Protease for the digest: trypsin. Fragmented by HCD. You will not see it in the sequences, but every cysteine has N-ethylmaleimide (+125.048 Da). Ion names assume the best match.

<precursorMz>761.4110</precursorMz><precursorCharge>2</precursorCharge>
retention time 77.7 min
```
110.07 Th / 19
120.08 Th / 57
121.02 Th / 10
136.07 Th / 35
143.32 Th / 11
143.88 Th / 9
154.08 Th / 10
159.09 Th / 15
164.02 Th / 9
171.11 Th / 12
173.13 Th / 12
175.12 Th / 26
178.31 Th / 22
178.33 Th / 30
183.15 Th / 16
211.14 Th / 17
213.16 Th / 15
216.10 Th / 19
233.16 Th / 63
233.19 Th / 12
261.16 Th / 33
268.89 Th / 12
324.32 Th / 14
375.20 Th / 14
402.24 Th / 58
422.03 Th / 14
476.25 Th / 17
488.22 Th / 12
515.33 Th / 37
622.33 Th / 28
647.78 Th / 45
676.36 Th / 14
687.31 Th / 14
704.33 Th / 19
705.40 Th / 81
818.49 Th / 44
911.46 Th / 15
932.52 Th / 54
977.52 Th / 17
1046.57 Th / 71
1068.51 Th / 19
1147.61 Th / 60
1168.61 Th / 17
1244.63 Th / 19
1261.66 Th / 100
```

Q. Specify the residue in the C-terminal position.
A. Residue: arginine (R).

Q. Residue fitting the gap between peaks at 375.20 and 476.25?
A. They sit 101.05 apart, and that matches threonine (T) (residue mass 101.05).

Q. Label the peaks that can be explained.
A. 175.12 = y1 | 402.24 = y3 | 515.33 = y4 | 705.40 = y5 | 818.49 = y6 | 932.52 = y7 | 1046.57 = y8 | 1147.61 = y9 | 1261.66 = y10 | 261.16 = b2 | 375.20 = b3 | 476.25 = b4 | 704.33 = b6 | 1244.63 = y10-NH3 | 622.33 = y10-H2O 2+ | 687.31 = b6-NH3 | 233.16 = a2 | 216.10 = int. NT | 120.08 = immonium F | 159.09 = immonium W

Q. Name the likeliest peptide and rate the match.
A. IFNTNNLW[Trp->Kynurenin]INLR
Probability: 90%

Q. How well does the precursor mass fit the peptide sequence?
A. Calculation gives m/z 761.4123, hence an error of -1.7 ppm.

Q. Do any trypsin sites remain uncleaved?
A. There are none.

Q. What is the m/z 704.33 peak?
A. The identity of the m/z 704.33 peak is b6: the first 6 residues (IFNTNN), charge 1+.